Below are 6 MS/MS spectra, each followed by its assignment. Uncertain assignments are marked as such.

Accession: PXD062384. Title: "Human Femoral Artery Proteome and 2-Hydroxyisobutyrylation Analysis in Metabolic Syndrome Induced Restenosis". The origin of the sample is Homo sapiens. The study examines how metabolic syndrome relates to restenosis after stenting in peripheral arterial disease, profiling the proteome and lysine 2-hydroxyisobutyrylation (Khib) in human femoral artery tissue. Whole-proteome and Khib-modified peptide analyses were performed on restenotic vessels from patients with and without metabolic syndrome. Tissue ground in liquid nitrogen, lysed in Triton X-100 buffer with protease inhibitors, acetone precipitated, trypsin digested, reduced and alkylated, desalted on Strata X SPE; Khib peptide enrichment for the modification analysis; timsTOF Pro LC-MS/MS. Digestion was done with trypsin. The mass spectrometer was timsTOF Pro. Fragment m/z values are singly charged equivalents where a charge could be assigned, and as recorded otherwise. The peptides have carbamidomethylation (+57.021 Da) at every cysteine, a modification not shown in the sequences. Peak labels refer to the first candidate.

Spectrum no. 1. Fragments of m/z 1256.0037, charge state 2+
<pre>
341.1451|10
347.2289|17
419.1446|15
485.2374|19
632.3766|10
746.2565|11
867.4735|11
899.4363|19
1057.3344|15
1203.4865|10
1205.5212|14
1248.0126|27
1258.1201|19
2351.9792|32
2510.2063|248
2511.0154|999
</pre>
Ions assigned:
y3	347.23
y5	632.38
b7	746.26
Leading candidate: GPDEAM(+15.99)EDGEEGSDDEAEWVVTK
Chance of being right: 60%
Lower-ranked matches: none found

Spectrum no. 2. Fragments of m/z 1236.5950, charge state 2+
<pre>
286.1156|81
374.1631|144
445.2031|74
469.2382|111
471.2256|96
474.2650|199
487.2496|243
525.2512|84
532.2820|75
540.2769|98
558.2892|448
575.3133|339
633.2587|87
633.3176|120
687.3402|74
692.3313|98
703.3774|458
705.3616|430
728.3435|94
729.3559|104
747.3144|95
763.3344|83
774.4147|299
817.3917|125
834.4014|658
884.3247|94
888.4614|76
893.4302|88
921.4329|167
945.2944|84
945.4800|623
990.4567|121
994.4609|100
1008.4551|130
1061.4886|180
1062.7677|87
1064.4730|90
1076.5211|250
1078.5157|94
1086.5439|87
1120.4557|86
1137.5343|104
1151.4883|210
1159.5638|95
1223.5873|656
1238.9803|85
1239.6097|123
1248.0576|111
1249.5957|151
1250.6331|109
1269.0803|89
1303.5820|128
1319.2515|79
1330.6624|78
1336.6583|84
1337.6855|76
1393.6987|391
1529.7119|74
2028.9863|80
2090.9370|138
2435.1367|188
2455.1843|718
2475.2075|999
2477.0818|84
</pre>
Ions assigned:
y4	474.27
y5	575.31
y7	703.38
y8	774.41
y9	888.46
y10	945.48
y11	1076.52
y12	1223.59
y13	1336.66
y14	1393.70
b4	374.16
b5	487.25
b6	558.29
b7	705.36
b8	834.40
b9	921.43
b10	1008.46
b13	1249.60
b5-18	469.24
b6-18	540.28
b7-18	687.34
b10-18	990.46
b11-18	1061.49
Leading candidate: SSQALAFESSAGIFMGNAGATGLER
Chance of being right: 99%
Lower-ranked matches: none found
Order not fixed by the main ion series: S1-A4, G19-A20, G22-R25

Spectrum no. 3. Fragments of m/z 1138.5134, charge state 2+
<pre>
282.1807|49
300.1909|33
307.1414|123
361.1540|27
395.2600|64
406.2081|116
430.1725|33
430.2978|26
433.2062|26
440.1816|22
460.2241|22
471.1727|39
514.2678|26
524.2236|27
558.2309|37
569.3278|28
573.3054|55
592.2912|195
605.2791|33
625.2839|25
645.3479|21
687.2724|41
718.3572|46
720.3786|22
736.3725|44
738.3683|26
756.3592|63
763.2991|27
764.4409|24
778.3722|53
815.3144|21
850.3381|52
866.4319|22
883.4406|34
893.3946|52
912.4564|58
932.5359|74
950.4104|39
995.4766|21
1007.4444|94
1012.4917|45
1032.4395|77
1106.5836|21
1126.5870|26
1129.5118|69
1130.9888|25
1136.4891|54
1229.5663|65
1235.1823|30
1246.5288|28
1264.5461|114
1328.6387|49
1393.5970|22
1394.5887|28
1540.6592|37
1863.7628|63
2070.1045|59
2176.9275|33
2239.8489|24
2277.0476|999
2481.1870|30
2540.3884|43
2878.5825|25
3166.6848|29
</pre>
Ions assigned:
y2	307.14
y3	406.21
y4	592.29
y5	778.37
y6	893.39
y7	1007.44
y8	1136.49
y9	1264.55
y10	1393.60
y11	1540.66
y13	1863.76
y15(2+)	1032.44
y16	2176.93
b3	300.19
b5	573.31
b6	736.37
b7	883.44
b8	1012.49
y9-18	1246.53
b3-18	282.18
b4-18	395.26
b6-18	718.36
prec-18(2+)	1129.51
int. SIC	361.15
int. YFE	440.18
int. CYF	471.17
y10 isotope	1394.59
Leading candidate: VISICYFEQENDWWVCK
Chance of being right: 99%
Lower-ranked matches: none found
Order not fixed by the main ion series: C16-K17

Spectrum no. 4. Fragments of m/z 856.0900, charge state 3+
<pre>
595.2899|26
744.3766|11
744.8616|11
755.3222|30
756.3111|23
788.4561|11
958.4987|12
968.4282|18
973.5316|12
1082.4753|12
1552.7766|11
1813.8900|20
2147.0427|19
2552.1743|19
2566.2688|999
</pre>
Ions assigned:
y18	2147.04
b8	958.50
b13	1552.78
prec	2566.27
Leading candidate: KYQPNIDVQESIHFLESEFSR
Chance of being right: 60%
Lower-ranked matches: none found

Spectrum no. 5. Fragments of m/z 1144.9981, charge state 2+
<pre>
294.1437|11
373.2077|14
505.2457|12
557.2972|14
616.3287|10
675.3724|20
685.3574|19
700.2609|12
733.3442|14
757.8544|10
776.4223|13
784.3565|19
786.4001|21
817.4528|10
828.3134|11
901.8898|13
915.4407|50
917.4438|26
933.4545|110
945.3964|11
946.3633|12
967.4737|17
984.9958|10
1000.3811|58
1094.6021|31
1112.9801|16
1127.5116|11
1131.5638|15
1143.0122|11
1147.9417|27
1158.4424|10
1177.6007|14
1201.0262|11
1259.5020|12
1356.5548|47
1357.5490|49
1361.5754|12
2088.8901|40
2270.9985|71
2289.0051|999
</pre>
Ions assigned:
y8	1000.38
y10	1158.44
y11	1259.50
y12	1356.55
y19	2088.89
b9	933.45
b11	1131.56
b6-18	557.30
b7-18	685.36
b8-18	786.40
b9-18	915.44
prec	2289.01
y12 isotope	1357.55
Leading candidate: LSSLSSQTEPTSAGDQYDCSR
Chance of being right: 90%
Lower-ranked matches: none found
Order not fixed by the main ion series: L1-S2, S3-E9, S12-A13, G14-R21

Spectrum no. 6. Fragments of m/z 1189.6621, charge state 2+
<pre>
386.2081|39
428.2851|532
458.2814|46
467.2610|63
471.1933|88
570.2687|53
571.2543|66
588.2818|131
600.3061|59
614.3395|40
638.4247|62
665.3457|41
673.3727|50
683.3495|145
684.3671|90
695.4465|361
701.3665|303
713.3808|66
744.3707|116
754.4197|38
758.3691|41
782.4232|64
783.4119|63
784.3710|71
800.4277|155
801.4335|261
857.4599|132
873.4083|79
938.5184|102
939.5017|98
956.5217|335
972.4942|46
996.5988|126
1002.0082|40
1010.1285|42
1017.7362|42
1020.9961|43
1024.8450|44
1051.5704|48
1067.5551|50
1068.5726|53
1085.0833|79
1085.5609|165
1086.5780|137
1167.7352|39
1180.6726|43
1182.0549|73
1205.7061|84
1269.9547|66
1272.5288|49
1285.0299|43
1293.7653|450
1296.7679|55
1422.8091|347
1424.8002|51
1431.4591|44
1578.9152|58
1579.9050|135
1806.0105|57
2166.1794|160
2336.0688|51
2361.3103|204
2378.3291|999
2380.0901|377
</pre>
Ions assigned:
y4	428.29
y6	638.42
y7	695.45
y10	996.60
y13	1293.77
y14	1422.81
y16	1578.92
y18	1806.01
y21	2166.18
b6	701.37
b7	800.43
b8	857.46
b9	956.52
b10	1085.56
b6-18	683.35
b7-18	782.42
b7-17	783.41
b9-18	938.52
b9-17	939.50
b10-18	1067.56
a6	673.37
prec-18(2+)	1180.67
prec	2378.33
Leading candidate: IVSWSQVGVEPSIMGIGPIPAIK
Chance of being right: 99%
Lower-ranked matches: none found
Order not fixed by the main ion series: I1-V2, S3-S5, P11-I13, M14-I16, P18-I19, P20-K23